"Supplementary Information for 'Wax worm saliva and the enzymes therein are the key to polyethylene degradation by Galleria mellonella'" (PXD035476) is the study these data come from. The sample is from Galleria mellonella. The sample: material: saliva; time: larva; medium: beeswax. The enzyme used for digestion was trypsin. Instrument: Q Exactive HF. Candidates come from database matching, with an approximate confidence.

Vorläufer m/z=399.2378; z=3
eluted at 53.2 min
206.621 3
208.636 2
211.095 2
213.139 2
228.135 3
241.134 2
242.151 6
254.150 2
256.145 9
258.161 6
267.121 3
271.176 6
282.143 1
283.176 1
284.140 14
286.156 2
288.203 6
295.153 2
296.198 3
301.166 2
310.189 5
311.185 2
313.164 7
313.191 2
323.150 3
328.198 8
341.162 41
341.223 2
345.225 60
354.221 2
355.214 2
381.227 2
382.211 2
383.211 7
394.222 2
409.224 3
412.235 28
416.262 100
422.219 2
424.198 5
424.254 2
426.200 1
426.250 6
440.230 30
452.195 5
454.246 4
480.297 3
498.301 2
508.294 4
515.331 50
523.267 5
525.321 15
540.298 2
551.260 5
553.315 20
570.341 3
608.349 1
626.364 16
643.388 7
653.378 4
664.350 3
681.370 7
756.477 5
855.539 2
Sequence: GPWVLQVAGLR
Confidence in the match: 99%
Modified residues: none; Elemental formula: C56H90N16O13; Residues whose order the peaks leave open: G1-W3, L10-R11
Interpreted peaks: 208.636 is y4++, 228.135 is internal QV, 242.151 is internal LQ, 256.145 is internal PW-CO, 258.161 is internal WV-CO, 271.176 is y2-NH3, 284.140 is internal PW, 286.156 is internal WV, 288.203 is y2, 313.164 is a3, 323.150 is b3-H2O, 328.198 is y3-NH3, 341.162 is b3, 345.225 is y3, 383.211 is internal PWV, 412.235 is a4, 416.262 is y4, 422.219 is b4-H2O, 440.230 is b4, 498.301 is y5-NH3, 515.331 is y5, 525.321 is a5, 553.315 is b5, 626.364 is y6-NH3, 643.388 is y6, 653.378 is a6, 664.350 is b6-NH3, 681.370 is b6, 756.477 is y7, 855.539 is y8